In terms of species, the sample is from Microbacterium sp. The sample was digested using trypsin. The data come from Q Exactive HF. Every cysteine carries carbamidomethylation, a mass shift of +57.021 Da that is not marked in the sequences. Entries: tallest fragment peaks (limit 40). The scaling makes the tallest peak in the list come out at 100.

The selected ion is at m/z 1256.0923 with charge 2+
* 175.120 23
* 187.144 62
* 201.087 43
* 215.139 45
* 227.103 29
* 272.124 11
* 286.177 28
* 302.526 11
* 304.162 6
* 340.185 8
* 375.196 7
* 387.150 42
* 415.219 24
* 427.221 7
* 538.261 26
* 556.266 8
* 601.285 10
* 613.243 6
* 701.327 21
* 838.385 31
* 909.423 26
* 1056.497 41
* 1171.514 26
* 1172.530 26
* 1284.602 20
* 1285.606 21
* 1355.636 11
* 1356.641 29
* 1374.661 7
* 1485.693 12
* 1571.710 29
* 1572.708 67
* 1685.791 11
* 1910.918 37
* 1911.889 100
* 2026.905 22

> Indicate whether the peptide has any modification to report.
Nope.

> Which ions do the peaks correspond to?
175.120 → y_1
304.162 → y_2
375.196 → y_3
538.261 → y_4
701.327 → y_5
838.385 → y_6
909.423 → y_7
1056.497 → y_8
1171.514 → y_9
1284.602 → y_10
1355.636 → y_11
1571.710 → y_13
215.139 → b_2
286.177 → b_3
415.219 → b_4
601.285 → b_6
187.144 → a_2
201.087 → internal AE
227.103 → internal PE
272.124 → internal AEA
340.185 → internal PEI
387.150 → internal AEAD
427.221 → internal PEIS
556.266 → internal PEISE
1285.606 → y_10 M+1

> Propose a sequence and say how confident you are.
TIAEADPEISEAIDFAHYYAER (99%)

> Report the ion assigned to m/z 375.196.
The ion observed at m/z 375.196 is y_3. It represents the last 3 residues (AER), charge 1+.

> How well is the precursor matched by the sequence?
Referenced to the computed m/z of 1256.0874, the error is +3.9 ppm.

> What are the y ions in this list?
y1, y2, y3, y4, y5, y6, y7, y8, y9, y10, y11 and y13.